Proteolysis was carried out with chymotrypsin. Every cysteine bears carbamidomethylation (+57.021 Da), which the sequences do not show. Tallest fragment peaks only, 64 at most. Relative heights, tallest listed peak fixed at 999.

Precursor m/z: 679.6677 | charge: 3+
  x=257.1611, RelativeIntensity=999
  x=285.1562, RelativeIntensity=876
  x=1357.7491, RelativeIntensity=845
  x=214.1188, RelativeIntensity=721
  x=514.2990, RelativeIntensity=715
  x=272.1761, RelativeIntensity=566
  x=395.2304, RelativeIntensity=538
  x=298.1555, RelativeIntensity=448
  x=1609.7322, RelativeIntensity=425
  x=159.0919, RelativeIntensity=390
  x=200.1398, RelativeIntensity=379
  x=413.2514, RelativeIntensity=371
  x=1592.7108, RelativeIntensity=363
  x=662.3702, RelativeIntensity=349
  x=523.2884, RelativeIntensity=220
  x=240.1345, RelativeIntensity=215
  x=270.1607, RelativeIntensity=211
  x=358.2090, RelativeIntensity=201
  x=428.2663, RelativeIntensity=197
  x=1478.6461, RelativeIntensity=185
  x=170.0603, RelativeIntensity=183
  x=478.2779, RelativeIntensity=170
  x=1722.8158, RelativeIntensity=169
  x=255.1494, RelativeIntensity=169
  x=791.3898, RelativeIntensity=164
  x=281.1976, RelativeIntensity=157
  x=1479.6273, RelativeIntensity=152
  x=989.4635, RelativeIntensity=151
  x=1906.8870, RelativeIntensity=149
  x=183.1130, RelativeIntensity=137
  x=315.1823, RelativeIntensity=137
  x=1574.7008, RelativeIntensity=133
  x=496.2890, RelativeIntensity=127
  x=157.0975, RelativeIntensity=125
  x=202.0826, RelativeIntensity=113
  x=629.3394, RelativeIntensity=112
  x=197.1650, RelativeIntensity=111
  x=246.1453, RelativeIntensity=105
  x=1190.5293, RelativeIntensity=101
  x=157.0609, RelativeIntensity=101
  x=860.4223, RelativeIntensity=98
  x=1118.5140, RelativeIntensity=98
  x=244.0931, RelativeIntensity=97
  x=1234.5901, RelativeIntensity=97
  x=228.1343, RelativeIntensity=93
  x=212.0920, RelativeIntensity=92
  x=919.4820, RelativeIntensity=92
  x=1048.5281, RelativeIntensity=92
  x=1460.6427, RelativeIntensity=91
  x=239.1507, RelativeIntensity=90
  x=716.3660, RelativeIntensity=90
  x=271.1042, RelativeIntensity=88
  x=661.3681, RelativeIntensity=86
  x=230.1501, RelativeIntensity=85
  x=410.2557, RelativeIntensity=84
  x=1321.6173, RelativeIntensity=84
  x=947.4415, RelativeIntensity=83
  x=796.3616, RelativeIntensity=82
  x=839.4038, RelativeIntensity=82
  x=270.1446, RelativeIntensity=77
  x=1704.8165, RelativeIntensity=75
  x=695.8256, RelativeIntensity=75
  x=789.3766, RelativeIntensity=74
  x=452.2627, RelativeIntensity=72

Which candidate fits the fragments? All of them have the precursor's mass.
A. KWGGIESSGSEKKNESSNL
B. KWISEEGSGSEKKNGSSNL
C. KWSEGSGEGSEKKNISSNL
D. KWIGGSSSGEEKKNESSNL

Option: D; peptide: KWIGGSSSGEEKKNESSNL.

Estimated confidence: 98%
Peak labels: 159.09 (imm(W)) | 202.08 (int GGS) | 228.13 (y2-H2O) | 246.15 (y2) | 298.16 (b2-NH3) | 315.18 (b2) | 410.26 (b3-H2O) | 428.27 (b3) | 629.34 (b6) | 695.83 (y13-H2O++) | 716.37 (b7) | 791.39 (y7) | 796.36 (y16-H2O++) | 860.42 (b9) | 919.48 (y8) | 989.46 (b10) | 1048.53 (y9) | 1118.51 (b11) | 1234.59 (y11) | 1321.62 (y12) | 1478.65 (y14-NH3) | 1592.71 (y16-NH3) | 1609.73 (y16) | 1704.82 (b16) | 1722.82 (y17)